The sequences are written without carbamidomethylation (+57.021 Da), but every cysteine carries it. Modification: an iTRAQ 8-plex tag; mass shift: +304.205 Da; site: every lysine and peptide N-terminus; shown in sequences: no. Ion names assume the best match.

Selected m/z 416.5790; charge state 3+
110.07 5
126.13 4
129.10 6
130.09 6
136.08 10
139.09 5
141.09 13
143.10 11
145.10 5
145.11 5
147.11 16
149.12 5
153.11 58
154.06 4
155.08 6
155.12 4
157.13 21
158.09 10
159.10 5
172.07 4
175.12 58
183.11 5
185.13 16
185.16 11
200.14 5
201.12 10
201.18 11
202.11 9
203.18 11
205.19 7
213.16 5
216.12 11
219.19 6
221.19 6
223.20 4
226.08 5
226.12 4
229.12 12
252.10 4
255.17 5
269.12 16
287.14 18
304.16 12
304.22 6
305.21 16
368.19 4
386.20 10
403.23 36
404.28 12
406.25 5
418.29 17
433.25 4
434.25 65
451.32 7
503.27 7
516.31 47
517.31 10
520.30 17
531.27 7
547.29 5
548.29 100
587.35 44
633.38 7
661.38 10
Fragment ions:
y1: 175.12
y2: 304.16
y3: 403.23
y4: 516.31
y5: 587.35
b1: 434.25
b2: 548.29
b3: 661.38
y1-NH3: 158.09
y2-NH3: 287.14
y3-NH3: 386.20
b2-NH3: 531.27
a2: 520.30
a3: 633.38
internal IA-CO: 157.13
internal IA: 185.13
internal IV-CO: 185.16
internal VE-CO: 201.12
internal IV: 213.16
internal VE: 229.12
Plausible peptides:
- ENIAIVER (prob. 0.99)
Modified residues: only the fixed ones
Calculated monoisotopic mass: 1246.7188 Da
Backbone bonds with an ion: 7 of 7
Neutral mass: 1246.715 Da
Order not fixed by the main ion series: none

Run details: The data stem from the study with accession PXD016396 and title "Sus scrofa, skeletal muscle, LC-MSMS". Source species: Sus scrofa domesticus. Sample details: run type: fraction series; strain: Duroc x Landrace x Large White crossbred; material: longissimus dorsi skeletal muscle; multiplexed diets: control (1.31% lysine), lysine deficiency (0.83% lysine), lysine rescue, pooled reference; fraction: 8. The proteins had been digested by trypsin. Fragmentation by HCD; spectra measured on Orbitrap Fusion.